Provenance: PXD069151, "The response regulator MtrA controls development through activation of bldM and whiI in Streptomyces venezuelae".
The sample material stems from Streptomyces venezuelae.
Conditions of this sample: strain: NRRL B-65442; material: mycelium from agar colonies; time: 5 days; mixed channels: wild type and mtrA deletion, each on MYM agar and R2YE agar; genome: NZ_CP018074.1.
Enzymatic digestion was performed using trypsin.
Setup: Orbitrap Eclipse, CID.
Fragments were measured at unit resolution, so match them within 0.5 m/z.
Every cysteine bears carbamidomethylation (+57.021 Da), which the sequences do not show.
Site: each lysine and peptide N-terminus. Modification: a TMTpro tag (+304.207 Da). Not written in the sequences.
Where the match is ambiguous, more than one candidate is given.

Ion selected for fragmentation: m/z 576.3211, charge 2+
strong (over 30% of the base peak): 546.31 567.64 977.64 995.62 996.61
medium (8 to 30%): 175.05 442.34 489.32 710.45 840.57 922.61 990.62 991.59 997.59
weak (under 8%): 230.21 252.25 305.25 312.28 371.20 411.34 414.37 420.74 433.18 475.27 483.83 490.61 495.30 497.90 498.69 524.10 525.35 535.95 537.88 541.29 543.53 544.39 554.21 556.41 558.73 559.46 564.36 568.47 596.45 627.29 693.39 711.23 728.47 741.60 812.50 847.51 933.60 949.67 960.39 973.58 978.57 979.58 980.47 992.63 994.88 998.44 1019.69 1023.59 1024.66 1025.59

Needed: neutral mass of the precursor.
The m/z less the proton mass (1.00728), all multiplied by 2, is 1150.628 Da.

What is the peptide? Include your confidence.
HNANVHR (confidence 99%)

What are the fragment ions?
175.05 is y1 | 312.28 is y2 | 411.34 is y3 | 525.35 is y4 | 596.45 is y5 | 710.45 is y6 | 442.34 is b1 | 556.41 is b2 | 627.29 is b3 | 741.60 is b4 | 840.57 is b5 | 977.64 is b6 | 489.32 is b6(2+) | 414.37 is a1 | 949.67 is a6 | 567.64 is precursor-H2O(2+) | 978.57 is b6 M+1